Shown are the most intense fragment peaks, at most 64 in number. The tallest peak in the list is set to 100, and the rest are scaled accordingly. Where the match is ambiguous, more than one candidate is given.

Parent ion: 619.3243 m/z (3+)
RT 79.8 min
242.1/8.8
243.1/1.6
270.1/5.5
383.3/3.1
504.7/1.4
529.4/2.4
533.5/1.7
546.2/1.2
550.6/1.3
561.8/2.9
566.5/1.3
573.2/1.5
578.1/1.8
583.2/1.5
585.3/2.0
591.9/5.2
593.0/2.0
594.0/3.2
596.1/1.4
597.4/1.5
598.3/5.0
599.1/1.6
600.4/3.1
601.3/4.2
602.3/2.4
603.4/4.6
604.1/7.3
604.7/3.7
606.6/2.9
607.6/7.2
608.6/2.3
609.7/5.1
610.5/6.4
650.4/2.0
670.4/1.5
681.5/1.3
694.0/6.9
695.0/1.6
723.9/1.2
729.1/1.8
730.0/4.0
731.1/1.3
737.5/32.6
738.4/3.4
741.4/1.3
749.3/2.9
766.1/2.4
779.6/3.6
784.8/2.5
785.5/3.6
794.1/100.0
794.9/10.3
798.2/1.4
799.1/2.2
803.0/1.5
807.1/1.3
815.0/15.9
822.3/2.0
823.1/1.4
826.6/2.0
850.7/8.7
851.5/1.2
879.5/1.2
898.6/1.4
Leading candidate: (+57.02)-VLISSLQDC(+57.02)LHGIESK, 0.80; else anything else, 0.20
Matched peaks:
y14^2: 794.1
y13^2: 737.5
a2: 242.1
y15^2: 850.7
y12^2: 694.0
b2: 270.1
b3: 383.3

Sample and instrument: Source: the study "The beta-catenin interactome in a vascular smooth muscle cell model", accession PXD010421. Sampled organism(s): Rattus norvegicus. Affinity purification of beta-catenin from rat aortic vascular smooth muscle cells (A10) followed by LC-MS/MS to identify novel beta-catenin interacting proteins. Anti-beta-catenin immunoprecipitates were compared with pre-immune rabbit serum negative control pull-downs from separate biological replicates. Sample conditions: strain: A10 (ATCC CRL-1476); material: aortic vascular smooth muscle cells; medium: high glucose DMEM with 10% fetal bovine serum; treatment: anti-beta-catenin antibody pull-down; extract: immunoprecipitate eluate. The peptides come from proteins digested with trypsin. Recorded with CID fragmentation (instrument: LTQ Orbitrap Elite). Expect fragment mass errors of up to 0.5 m/z.